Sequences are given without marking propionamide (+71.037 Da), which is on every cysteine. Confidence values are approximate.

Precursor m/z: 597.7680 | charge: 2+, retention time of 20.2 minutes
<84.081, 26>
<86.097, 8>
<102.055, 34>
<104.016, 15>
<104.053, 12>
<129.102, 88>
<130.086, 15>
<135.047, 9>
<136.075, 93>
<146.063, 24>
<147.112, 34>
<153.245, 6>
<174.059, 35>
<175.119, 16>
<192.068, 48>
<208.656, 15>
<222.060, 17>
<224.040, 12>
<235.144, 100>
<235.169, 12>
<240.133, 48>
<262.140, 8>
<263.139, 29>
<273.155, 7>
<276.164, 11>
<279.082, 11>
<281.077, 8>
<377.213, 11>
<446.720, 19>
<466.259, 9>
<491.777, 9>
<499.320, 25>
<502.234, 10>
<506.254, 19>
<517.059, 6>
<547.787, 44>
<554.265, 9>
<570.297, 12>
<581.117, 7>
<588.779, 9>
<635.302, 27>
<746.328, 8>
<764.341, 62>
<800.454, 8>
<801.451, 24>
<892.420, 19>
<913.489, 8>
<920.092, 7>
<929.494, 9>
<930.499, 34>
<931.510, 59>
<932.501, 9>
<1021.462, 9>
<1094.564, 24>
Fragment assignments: 84.081 = immonium K-17, 102.055 = immonium E, 104.053 = immonium M, 146.063 = a1, 174.059 = b1, 175.119 = y1, 276.164 = y2, 377.213 = y3, 446.720 = y7^2+, 502.234 = y8-18^2+, 506.254 = y4, 635.302 = y5, 746.328 = y6-18, 764.341 = y6, 892.420 = y7, 1021.462 = y8
ID: (ac)-MEKEEETTR
Assignment confidence: firm, 99%
Also possible: none
Elemental formula: C47H79N13O21S
Calculated mass: 1193.5234 Da
Mass error: -1.6 ppm
Matched intensity: 28%
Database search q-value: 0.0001
Protein's organism: Mus musculus
Precursor neutral mass: 1193.521 Da
Residues whose order the peaks leave open: none

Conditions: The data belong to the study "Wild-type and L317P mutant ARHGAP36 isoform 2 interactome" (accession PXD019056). Species: Mus musculus. Conditions of this sample: strain: NIH-3T3; material: fibroblast cells; treatment: retroviral transduction of ARHGAP36-LAP; time: 24 hours after transduction; medium: DMEM with 10% calf serum; extract: LAP tandem affinity purification (anti-GFP and S-protein beads), on-bead digest. Peptides were generated by digestion with trypsin.